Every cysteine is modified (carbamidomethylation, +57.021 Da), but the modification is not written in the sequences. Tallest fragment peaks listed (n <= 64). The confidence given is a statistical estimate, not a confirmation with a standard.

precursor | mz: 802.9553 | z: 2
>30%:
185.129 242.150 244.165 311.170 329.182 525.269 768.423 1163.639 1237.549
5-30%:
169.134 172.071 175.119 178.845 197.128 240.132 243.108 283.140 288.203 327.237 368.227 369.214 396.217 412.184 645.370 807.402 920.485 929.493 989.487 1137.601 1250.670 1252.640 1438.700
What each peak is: 1163.639: y(11), 242.150: b(3), 768.423: y(7), 244.165: y(2), 525.269: int(PDAQI), 185.129: b(2), 329.182: int(AGLS), 412.184: int(PDAQ), 1250.670: y(12), 283.140: int(PAN), 369.214: int(LSPA)
Peptide call: IAGLSPANIPDAQIPK
Est. probability: 90%
Chemical formula: C72H121N19O22 | Calculated monoisotopic mass: 1603.8934 Da | Matched intensity: 57% | Measured neutral mass: 1603.896 Da | Order not shown by the fragments: I1-A2, P6-I9, P10-I14, P15-K16

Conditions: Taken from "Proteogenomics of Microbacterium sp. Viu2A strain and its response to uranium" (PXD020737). Organism: Microbacterium sp. The sample: strain: Viu2A. Proteolytic enzyme: trypsin. MS/MS acquired on Q Exactive HF.